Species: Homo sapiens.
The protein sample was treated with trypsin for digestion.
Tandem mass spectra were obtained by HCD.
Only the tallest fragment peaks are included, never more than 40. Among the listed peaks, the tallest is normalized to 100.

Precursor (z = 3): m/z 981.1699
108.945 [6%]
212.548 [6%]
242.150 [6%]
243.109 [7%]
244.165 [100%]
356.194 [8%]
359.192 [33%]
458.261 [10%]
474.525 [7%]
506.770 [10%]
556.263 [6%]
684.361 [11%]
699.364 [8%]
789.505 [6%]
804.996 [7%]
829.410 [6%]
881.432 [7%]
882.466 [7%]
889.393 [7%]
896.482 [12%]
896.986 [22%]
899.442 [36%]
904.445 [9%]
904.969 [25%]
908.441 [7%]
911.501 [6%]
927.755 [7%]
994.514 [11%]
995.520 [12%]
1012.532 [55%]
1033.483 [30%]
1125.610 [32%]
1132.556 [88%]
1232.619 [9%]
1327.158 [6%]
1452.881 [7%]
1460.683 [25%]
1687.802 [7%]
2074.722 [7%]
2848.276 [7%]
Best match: EAQKELEALIQNLDNVVEDSMLVDPK as its M+1 isotope
Confidence in the match: 90%
Chemical formula: C126H210N32O46S | From protein: Vigilin (HDLBP, Q00341) | Species: Homo sapiens | Neutral mass: 2940.488 Da (M+1 peak) | Residues the ladder does not order: E1-L6, E7-A8, D14-V16, D19-L22, P25-K26
Assigned peaks:
244.165	y2
1132.556	y10
1012.532	b9
899.442	b8
359.192	y3
1125.610	b10
1033.483	y9
1460.683	y13
904.969	b16++
995.520	b9-H2O isotope
994.514	b9-H2O
684.361	b12++
458.261	y4
506.770	b9++
904.445	y8
699.364	b6
356.194	IQN internal
881.432	b8-H2O
243.109	QN internal
1687.802	y15
908.441	y16++
242.150	IQ internal